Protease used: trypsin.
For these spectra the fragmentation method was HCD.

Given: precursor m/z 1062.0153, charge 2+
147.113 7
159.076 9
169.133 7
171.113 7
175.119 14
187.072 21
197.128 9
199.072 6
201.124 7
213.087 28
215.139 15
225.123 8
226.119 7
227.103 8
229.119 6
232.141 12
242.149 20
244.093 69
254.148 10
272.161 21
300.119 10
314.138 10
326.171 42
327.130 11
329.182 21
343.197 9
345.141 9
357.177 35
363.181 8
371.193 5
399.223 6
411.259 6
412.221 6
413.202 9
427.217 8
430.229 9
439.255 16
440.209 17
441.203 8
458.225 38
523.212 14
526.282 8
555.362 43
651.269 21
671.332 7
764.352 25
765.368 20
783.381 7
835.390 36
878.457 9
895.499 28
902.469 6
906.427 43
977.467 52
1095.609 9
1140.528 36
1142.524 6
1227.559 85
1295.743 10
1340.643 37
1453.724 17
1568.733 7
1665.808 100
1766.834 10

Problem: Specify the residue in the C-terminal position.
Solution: Arginine (R).

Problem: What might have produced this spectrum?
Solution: DAGLTPDLLSYAAALQC(+57.02)MGR
Estimated confidence: 99%
Lower-ranked matches: none close

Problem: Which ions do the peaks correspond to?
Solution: y1 = 175.119 | y2 = 232.141 | y3 = 363.181 | y4 = 523.212 | y5 = 651.269 | y6 = 764.352 | y7 = 835.390 | y8 = 906.427 | y9 = 977.467 | y10 = 1140.528 | y11 = 1227.559 | y12 = 1340.643 | y13 = 1453.724 | y15 = 1665.808 | b2 = 187.072 | b3 = 244.093 | b4 = 357.177 | b5 = 458.225 | b8 = 783.381 | b5-H2O = 440.209 | b9-H2O = 878.457 | a2 = 159.076 | a4 = 329.182 | a5 = 430.229 | internal-GL = 171.113 | internal-LT-H2O = 197.128 | internal-LS = 201.124 | internal-PD = 213.087 | internal-LT = 215.139 | internal-DL = 229.119 | internal-LQ = 242.149 | internal-GLT-H2O = 254.148 | internal-GLT = 272.161 | internal-PDL = 326.171 | internal-AGLT = 343.197 | internal-LTPD = 427.217 | internal-PDLL = 439.255